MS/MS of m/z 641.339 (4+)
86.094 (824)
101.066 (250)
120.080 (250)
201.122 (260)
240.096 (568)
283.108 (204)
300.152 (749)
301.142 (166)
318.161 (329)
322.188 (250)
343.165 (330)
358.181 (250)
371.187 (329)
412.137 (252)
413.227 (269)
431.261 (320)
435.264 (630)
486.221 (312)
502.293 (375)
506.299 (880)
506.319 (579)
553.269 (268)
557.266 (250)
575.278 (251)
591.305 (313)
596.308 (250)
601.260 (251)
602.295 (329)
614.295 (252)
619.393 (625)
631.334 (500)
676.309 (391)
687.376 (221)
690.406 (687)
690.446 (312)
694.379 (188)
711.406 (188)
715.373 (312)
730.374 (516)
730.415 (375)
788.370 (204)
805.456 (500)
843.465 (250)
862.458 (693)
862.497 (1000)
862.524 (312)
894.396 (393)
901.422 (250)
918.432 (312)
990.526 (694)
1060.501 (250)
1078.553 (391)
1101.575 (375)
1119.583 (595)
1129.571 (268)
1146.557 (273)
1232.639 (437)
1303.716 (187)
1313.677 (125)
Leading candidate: VNTFSALANIDLALEQGDALALFR
ID confidence: 90%
PTMs: none | Theoretical neutral mass: 2561.3490 Da | Cleavages seen: 9 of 23 | Species: Homo sapiens
Interpreted peaks:
| m/z | ion |
|---|---|
| 322.188 | y2 |
| 435.264 | y3 |
| 506.299 | y4 |
| 619.393 | y5 |
| 805.456 | y7 |
| 990.526 | y9 |
| 1119.583 | y10 |
| 1303.716 | y12 |
| 1146.557 | b11 |
| 1101.575 | y10-H2O |
| 602.295 | b6-H2O |
| 715.373 | b7-H2O |
| 1129.571 | b11-NH3 |
| 1313.677 | b13-NH3 |
| 86.094 | imm L/I |
| 120.080 | imm F |

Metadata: Source organism: Homo sapiens. Protease used: trypsin. Data were collected on TripleTOF 5600.